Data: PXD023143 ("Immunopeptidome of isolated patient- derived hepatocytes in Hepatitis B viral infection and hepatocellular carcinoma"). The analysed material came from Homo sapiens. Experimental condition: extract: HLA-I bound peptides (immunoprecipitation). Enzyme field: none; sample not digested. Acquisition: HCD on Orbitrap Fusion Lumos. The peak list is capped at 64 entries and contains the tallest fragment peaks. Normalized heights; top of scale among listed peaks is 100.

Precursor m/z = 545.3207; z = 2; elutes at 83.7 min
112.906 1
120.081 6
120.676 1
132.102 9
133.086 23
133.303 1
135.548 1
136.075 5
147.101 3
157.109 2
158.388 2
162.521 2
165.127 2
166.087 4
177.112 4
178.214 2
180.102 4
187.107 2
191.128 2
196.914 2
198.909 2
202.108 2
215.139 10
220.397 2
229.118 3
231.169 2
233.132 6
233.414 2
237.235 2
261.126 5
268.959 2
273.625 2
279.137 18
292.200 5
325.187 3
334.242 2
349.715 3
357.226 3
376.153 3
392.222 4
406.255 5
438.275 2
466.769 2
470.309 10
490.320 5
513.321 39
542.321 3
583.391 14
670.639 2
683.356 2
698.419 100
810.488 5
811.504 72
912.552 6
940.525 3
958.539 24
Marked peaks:
132.102 y1
279.137 y2
392.222 y3
357.226 b3
470.309 b4
583.391 b5
292.200 b5^2+
698.419 b6
349.715 b6^2+
811.504 b7
406.255 b7^2+
958.539 b8
215.139 y2-CH4SO
261.126 y2-H2O
940.525 b8-H2O
513.321 parent-CH4SO^2+
229.118 int. LD
376.153 int. DLM[+15.9949]
Call: RVTLLDLM[+15.9949]I
Est. probability: 99%
Other possibilities: none in contention
Modifications: oxidation on M8
Chemical formula: C48H88N12O14S
Calculated mass: 1088.6264 Da
Cleavages seen: 6 of 8
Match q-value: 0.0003
From protein: Ataxin-10 (ATXN10, Q9UBB4)
Organism: Homo sapiens
Observed mass: 1088.627 Da
Residues whose order the peaks leave open: R1-T3